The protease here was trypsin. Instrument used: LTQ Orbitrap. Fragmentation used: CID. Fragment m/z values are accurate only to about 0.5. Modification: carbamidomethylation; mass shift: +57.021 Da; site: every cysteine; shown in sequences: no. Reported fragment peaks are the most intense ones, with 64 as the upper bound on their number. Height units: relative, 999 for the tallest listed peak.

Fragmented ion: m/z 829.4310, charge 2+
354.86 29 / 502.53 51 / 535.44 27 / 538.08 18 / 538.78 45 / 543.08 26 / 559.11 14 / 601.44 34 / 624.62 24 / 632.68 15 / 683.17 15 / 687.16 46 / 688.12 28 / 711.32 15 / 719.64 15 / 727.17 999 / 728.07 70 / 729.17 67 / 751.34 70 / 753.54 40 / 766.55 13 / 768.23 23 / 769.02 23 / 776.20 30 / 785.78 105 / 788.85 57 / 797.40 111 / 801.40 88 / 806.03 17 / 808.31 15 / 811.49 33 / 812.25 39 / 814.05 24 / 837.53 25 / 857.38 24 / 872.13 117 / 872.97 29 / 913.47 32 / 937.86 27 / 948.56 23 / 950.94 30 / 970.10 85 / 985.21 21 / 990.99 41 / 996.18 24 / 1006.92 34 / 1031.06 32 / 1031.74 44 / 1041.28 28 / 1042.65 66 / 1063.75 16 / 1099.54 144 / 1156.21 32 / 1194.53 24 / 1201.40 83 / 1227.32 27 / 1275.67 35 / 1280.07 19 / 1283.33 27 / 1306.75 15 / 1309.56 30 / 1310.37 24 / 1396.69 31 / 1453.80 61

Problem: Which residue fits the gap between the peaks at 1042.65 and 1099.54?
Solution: The gap amounts to 56.89; the matching residue is glycine (G) at residue mass 57.02.

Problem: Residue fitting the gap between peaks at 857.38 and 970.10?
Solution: The gap amounts to 112.72; the matching residue is leucine or isoleucine (L/I) at residue mass 113.08.

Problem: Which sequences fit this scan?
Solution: GM(ox)PEQGGIALADELLK
Conf.: 99%
Runners-up: none

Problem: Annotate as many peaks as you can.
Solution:
mz,ion
801.40,y7
872.13,y8
1042.65,y10
1099.54,y11
1453.80,y14
727.17,y14++
559.11,b5
857.38,b9
970.10,b10
1041.28,b11
768.23,b8-H2O
872.97,y8 13C

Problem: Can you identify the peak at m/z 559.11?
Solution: The signal at m/z 559.11 is annotated b5: the first 5 residues (GMPEQ), charge 1+.